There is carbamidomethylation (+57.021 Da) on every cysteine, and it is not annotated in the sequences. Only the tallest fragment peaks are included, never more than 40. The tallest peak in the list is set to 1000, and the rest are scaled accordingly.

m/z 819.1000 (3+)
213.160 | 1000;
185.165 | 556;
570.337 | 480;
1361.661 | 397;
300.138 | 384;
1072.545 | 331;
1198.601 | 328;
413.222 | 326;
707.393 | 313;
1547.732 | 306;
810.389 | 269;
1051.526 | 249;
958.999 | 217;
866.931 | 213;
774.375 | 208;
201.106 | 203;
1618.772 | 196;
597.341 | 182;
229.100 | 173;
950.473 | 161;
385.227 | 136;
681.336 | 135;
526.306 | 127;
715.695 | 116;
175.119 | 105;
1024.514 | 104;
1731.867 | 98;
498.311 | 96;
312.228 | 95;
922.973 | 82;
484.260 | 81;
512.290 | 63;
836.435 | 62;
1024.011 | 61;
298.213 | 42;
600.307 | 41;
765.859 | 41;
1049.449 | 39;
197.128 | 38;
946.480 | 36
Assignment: VLVPMALLAWYFTNEHPNALR
ID confidence: very strong
Other candidates: none found
Calculated monoisotopic mass: 2454.2882 Da
Explained intensity: 84%
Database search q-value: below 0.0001
Protein's organism: Caenorhabditis elegans
Neutral mass: 2454.278 Da
Matched peaks: 213.160: b(2) | 185.165: a(2) | 570.337: y(5) | 1361.661: y(11) | 300.138: PMA internal | 1072.545: y(18)^2+ | 1198.601: y(10) | 413.222: PMAL internal | 707.393: y(6) | 1547.732: y(12) | 1051.526: y(9) | 774.375: y(12)^2+ | 201.106: PM-CO internal | 1618.772: y(13) | 597.341: PMALLA internal | 229.100: PM internal | 950.473: y(8) | 681.336: y(11)^2+ | 526.306: PMALL internal | 175.119: y(1) | 1024.514: y(17)^2+ 13C | 1731.867: y(14) | 312.228: b(3) | 922.973: y(15)^2+ | 836.435: y(7) | 1024.011: y(17)^2+ | 298.213: ALL internal | 765.859: y(12)-NH3^2+ | 197.128: VP internal

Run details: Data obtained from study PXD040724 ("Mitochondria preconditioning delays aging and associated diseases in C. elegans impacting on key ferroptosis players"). The analysed material came from Caenorhabditis elegans. The digest was prepared with trypsin. Mass spectrometer: Q Exactive.